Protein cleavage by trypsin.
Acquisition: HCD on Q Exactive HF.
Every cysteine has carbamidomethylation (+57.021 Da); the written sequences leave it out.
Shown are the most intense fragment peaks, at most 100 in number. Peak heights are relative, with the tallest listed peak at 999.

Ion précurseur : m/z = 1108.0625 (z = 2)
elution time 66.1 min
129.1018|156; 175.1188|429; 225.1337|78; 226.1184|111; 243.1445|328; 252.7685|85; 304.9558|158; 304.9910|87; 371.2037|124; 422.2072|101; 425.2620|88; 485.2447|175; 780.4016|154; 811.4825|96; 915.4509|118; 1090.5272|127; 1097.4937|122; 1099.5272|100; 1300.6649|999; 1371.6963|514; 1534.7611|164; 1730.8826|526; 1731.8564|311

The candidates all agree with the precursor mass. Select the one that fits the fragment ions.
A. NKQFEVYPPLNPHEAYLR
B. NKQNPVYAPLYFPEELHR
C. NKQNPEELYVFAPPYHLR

Chosen: B (NKQNPVYAPLYFPEELHR).

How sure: secure, 99%
Matched peaks: 175.1188 -> y1; 225.1337 -> b2-H2O; 226.1184 -> b2-NH3; 243.1445 -> b2; 371.2037 -> b3; 425.2620 -> y3; 485.2447 -> b4; 780.4016 -> y6; 1090.5272 -> y8; 1300.6649 -> y10; 1371.6963 -> y11; 1534.7611 -> y12; 1730.8826 -> y14